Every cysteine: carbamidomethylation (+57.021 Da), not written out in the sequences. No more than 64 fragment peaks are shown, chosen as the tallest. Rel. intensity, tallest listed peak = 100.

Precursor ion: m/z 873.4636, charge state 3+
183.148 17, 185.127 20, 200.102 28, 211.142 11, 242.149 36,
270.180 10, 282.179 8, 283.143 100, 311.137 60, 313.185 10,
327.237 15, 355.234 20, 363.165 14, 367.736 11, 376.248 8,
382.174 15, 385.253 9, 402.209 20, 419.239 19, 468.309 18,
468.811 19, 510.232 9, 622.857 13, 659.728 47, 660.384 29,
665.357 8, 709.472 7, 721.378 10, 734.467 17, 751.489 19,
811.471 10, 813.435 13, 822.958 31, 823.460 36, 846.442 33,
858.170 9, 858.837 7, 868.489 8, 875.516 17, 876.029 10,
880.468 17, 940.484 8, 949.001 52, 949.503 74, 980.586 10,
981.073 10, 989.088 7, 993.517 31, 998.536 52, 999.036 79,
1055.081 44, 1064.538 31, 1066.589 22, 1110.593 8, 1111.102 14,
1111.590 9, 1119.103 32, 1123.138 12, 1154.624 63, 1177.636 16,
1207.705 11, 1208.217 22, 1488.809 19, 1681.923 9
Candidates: {"FYAQLVHDRPTILAFGEQLPFR": "99%"}
Monoisotopic mass: 2617.3805 Da
Precursor mass error: -4.4 ppm
Matched intensity: 72%
Bond coverage: 14 of 21
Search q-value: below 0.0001
Protein: Methyltransferase type 11 domain-containing protein (NITMOv2_3505, A0A0K2GH13)
Protein's organism: Nitrospira moscoviensis
Measured neutral mass: 2617.369 Da
Stretches of unproven order: F1-Y2, P10-I12, G16-E17, Q18-L19, P20-R22
Peak identities: int. LP-CO 183.15 | int. LA 185.13 | int. AQ 200.10 | int. LP 211.14 | int. QL 242.15 | a2 283.14 | b2 311.14 | int. AQL 313.19 | int. YAQ 363.17 | b3 382.17 | y3-NH3 402.21 | y3 419.24 | b4 510.23 | y5 660.38 | b12++ 721.38 | b14++ 813.44 | y14++ 822.96 | y14++ 13C 823.46 | y7 846.44 | y15++ 880.47 | y16-NH3++ 940.48 | y16++ 949.00 | y16++ 13C 949.50 | y8 993.52 | y17++ 998.54 | y17++ 13C 999.04 | y18++ 1055.08 | y9 1064.54 | y19-NH3++ 1110.59 | y19-NH3++ 13C 1111.10 | y19++ 1119.10 | y20++ 1154.62 | y10 1177.64 | y13 1488.81

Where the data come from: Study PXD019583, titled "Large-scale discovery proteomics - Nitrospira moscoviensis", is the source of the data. The sample was obtained from Nitrospira moscoviensis. Cleaved with trypsin. Acquisition instrument: Q Exactive.